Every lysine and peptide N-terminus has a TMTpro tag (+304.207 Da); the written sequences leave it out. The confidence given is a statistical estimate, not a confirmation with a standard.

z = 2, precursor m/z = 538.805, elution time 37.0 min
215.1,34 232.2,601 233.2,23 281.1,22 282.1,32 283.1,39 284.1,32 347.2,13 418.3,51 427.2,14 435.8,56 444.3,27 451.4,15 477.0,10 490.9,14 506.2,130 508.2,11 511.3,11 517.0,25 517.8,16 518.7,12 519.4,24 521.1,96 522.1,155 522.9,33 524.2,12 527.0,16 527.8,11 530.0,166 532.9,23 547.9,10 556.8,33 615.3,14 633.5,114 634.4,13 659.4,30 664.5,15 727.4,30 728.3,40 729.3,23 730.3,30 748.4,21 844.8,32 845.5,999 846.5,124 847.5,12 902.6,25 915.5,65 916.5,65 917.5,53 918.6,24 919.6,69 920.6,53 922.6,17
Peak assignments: y2-NH3 215.1, y2 232.2, y3 347.2, b1 418.3, y4 444.3, b2 519.4, p-H2O(2+) 530.0, b3 633.5, b3 13C 634.4, y6 659.4, b4 730.3, b5 845.5, b5 13C 846.5, b6 902.6
Proposed sequence: LTNPN[Deamidated]GR
Conf.: 99%
Modified residues: deamidation on N5
Molecular formula: C39[13C]7H78N12[15N]2O15
Matched intensity: 62%
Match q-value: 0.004
Precursor neutral mass: 1075.595 Da

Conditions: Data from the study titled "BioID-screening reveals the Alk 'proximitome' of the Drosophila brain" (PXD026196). The sample was taken from Drosophila melanogaster. Recorded for this sample: material: larval brain; extract: streptavidin pull-down of biotinylated proteins. The proteins had been digested by trypsin. Instrument: Orbitrap Fusion Lumos, CID. Fragment tolerance: 0.5 m/z.